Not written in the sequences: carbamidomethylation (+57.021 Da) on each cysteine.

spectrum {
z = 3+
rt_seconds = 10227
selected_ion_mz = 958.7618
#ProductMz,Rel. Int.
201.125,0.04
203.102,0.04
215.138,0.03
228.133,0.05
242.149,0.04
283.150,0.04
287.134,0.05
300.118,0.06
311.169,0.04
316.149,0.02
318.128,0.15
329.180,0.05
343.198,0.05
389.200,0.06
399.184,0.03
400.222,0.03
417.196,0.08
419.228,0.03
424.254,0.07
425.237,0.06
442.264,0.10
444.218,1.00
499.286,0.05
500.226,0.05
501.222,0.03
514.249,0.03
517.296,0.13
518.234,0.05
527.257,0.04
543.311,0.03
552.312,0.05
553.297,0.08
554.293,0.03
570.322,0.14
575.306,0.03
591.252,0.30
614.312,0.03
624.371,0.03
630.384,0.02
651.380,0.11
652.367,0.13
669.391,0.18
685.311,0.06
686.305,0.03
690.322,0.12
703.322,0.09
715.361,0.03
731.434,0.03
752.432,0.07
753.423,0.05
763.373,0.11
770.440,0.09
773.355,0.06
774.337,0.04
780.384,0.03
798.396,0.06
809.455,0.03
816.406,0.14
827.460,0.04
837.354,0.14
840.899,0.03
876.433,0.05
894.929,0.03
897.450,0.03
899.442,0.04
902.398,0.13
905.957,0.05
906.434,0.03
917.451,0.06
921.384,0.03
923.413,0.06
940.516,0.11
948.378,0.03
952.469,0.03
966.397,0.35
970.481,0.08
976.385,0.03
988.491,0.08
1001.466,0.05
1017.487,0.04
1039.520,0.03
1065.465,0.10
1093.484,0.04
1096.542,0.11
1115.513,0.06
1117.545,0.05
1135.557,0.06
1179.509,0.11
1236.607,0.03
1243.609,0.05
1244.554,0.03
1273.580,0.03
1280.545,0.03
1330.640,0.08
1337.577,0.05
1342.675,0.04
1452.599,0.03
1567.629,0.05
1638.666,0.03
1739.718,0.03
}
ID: TTDVTGQITAFTADDGTNVEM[Oxidation]VM[Oxidation]PGDR, confident
Mods: oxidation on M21 and oxidation on M23 | Chemical formula: C117H188N32O48S2 | Bond coverage: 20 of 26 | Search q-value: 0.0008 | Measured neutral mass: 2873.264 Da | Order taken from the database: T5-Q7, P24-R27
Peak annotations: 444.22 -> y4, 966.40 -> y8, 591.25 -> y5, 318.13 -> b3, 816.41 -> b8, 837.35 -> y7, 902.40 -> y8-CH4SO, 690.32 -> y6, 1179.51 -> y10, 1065.47 -> y9, 703.32 -> b7, 970.48 -> b10-H2O, 988.49 -> b10, 417.20 -> b4, 798.40 -> b8-H2O, 300.12 -> b3-H2O, 389.20 -> a4, 773.36 -> y7-CH4SO, 917.45 -> b9, 1135.56 -> b11, 685.31 -> b7-H2O, 1115.51 -> y10-CH4SO, 1337.58 -> y12, 1001.47 -> y9-CH4SO, 343.20 -> int QIT, 287.13 -> int TGQ, 1567.63 -> y14, 1117.55 -> b11-H2O, 527.26 -> y5-CH4SO, 899.44 -> b9-H2O, 203.10 -> b2, 242.15 -> int QI, 1273.58 -> y12-CH4SO, 1452.60 -> y13, 1280.55 -> y11, 1638.67 -> y15, 215.14 -> int IT, 1739.72 -> y16, 1236.61 -> b12, 399.18 -> b4-H2O, 316.15 -> int TDV

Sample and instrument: Sample conditions: organism: Synechococcus; treatment: cyanophage infection. The protein sample was treated with trypsin for digestion. Fragmentation: HCD; instrument: Q Exactive.